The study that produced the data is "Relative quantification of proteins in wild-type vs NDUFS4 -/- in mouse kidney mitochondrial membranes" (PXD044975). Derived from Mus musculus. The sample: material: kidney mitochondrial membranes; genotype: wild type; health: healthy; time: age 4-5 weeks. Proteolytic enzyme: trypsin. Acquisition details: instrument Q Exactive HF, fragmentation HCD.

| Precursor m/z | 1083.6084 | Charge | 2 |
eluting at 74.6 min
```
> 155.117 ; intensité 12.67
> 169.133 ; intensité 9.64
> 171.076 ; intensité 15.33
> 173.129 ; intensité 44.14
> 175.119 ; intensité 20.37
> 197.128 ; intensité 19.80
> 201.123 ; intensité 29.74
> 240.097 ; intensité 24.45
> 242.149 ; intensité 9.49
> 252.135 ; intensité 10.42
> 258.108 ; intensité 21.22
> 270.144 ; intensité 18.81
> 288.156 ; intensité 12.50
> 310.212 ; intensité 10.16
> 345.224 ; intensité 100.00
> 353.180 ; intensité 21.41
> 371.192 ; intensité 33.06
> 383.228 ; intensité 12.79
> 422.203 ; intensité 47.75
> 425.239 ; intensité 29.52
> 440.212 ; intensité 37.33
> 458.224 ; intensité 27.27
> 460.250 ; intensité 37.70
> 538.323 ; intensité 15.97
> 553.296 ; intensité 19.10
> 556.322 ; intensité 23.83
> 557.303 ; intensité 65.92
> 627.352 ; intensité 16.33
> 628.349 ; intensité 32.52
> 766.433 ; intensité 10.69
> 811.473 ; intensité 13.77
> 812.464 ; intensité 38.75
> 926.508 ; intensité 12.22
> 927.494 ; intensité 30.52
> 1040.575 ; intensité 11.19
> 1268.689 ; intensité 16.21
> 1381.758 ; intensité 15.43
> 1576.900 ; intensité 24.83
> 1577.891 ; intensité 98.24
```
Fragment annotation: 175.119 -> y1 +R, 345.224 -> y3 +AV, 460.250 -> y4 +N[Deamidated], 557.303 -> y5 +P, 628.349 -> y6 +A, 812.464 -> y8 +AI, 927.494 -> y9 +D, 1040.575 -> y10 +I, 1268.689 -> y12 +DL, 1381.758 -> y13 +L, 1577.891 -> y15 +PV, 201.123 -> b2 +SI, 288.156 -> b3 +S, 270.144 -> b3-H2O, 371.192 -> b4-H2O, 458.224 -> b5-H2O, 173.129 -> a2, 169.133 -> internal PV-CO, 197.128 -> internal PV, 310.212 -> internal LPV, 425.239 -> internal PVLD, 538.323 -> internal PVLDL
Leading candidate: SISTSLPVLDLIDAIAPN[Deamidated]AVR (firm)
Mods: deamidation on N18 | Calculated monoisotopic mass: 2165.1943 Da | Explained intensity: 68% | Bond coverage: 13 of 20 | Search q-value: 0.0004 | From protein: Plastin-1 (Pls1, Q3V0K9) | Location: 547-567 | Species: Mus musculus | Observed mass: 2165.202 Da | Residues the ladder does not order: S1-I2, T4-L6, P7-V8, D10-L11, A14-I15, A19-V20